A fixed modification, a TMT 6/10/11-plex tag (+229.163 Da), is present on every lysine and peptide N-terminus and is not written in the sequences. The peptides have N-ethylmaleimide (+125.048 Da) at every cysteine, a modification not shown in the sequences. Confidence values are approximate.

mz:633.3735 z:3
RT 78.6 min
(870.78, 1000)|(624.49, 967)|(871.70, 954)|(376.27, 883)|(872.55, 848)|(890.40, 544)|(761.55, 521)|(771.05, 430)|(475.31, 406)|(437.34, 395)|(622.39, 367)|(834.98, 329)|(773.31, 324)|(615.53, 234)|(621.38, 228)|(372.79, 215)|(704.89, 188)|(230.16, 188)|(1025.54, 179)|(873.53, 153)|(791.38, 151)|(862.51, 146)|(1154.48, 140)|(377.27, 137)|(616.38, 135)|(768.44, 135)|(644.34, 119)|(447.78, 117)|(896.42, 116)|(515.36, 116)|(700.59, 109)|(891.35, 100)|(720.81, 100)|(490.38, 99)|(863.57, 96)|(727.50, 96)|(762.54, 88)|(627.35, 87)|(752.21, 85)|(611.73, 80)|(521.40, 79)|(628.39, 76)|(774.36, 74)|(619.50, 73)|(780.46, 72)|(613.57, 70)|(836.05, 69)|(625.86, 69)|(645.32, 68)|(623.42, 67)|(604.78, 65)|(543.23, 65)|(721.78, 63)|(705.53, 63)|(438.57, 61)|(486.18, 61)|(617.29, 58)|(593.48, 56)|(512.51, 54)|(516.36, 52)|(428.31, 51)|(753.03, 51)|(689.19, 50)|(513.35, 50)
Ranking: {"FLMFQEEVLRK": 0.99}
Mods: only the fixed ones; Formula: C83[13C]8H146N18[15N]2O21S; Calculated monoisotopic mass: 1897.0901 Da; Explained intensity: 26%; Cleavages seen: 8 of 10; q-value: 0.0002; From protein: Activating signal cointegrator 1 complex subunit 1 (Ascc1, Q9D8Z1); Residues: 149-159
Assigned peaks:
* 372.79 = y4++
* 376.27 = y1
* 428.31 = y5-H2O++
* 437.34 = y5++
* 490.38 = b2
* 515.36 = y2-NH3
* 516.36 = y2-NH3 isotope
* 593.48 = a3
* 621.38 = b3
* 704.89 = y9++
* 727.50 = y4-NH3
* 761.55 = y10++
* 768.44 = b4
* 896.42 = b5
* 1025.54 = b6
* 1154.48 = b7

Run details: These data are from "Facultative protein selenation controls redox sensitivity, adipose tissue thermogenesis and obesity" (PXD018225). Taxonomy: Mus musculus. Protease: trypsin. The spectra come from LTQ Orbitrap Velos, and fragmentation was by CID. The fragment scans are low resolution (about ±0.5 m/z).